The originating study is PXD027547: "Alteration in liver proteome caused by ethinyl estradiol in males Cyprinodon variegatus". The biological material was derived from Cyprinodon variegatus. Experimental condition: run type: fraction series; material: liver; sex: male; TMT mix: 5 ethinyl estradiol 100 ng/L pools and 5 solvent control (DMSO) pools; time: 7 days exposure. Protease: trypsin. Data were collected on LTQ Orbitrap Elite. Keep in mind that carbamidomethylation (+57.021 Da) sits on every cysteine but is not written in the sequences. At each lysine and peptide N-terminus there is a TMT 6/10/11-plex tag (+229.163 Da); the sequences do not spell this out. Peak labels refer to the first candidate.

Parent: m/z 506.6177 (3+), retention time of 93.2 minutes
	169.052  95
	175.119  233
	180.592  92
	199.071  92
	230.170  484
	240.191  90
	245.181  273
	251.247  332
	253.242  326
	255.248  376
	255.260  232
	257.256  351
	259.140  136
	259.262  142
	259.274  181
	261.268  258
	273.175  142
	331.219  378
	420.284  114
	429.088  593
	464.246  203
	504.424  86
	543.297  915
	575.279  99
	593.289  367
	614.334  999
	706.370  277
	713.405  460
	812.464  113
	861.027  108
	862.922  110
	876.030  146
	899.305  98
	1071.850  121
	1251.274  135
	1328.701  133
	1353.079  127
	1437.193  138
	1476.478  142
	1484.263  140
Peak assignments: y1 175.119 | y4 464.246 | y5 593.289 | y6 706.370 | b1 331.219 | b3 543.297 | b4 614.334 | b5 713.405 | b6 812.464 | y2-NH3 259.140 | y5-H2O 575.279 | tag ion 230.170
Putative peptide: TPDAVVIESTTR 99%
Modifications: only the fixed ones | Chemical formula: C62[13C]4H113N16[15N]O23 | Error: +0.9 ppm | Explained intensity: 47% | Cleavages seen: 8 of 11 | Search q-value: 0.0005 | Protein: Peroxisomal multifunctional enzyme type 2 (A0A3Q2GPE7) | Position in protein: 489-500 | Organism: Cyprinodon variegatus | Order taken from the database: P2-D3, S9-T11